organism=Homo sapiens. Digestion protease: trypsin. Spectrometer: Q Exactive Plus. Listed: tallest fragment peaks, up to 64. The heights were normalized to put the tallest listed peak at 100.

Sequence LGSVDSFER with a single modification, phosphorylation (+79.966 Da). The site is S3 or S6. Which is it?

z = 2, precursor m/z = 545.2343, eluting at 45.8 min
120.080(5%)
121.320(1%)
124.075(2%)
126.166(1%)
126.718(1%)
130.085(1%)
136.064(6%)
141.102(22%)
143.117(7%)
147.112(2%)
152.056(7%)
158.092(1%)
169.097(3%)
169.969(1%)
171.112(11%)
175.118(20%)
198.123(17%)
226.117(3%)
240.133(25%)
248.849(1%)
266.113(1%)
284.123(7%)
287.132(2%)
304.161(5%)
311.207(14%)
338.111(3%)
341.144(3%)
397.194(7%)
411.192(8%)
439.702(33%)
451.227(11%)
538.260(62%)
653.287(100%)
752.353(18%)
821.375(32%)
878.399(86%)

On the basis of y(4) at 538.260, y(5) at 653.287 and y(6) at 752.353, the site that fits is S3, not S6. The modification lies on S3, hence LGS(ph)VDSFER.

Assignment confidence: confident
Peak annotations: 120.080 Imm-F, 143.117 a(2), 158.092 y(1)-NH3, 171.112 b(2), 175.118 y(1), 240.133 b(3)-H3PO4, 287.132 y(2)-NH3, 304.161 y(2), 338.111 b(3), 411.192 y(7)-H3PO4++, 439.702 y(8)-H3PO4++, 451.227 y(3), 538.260 y(4), 653.287 y(5), 752.353 y(6), 821.375 y(7)-H3PO4, 878.399 y(8)-H3PO4